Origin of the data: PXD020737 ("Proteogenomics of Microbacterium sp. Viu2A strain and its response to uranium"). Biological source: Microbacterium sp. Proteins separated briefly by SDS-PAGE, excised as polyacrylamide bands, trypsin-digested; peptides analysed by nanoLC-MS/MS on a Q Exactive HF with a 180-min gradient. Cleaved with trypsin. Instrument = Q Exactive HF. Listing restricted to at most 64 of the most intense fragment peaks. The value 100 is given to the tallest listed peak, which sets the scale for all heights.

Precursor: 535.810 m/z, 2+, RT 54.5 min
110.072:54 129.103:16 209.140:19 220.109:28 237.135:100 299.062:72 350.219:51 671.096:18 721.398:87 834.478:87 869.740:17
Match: VHLYVAGVGR
Confidence in the match: low
Neutral mass: 1069.605 Da
Peak labels:
  237.135 b2
  834.478 y8
  721.398 y7
  110.072 immonium H
  350.219 b3
  209.140 a2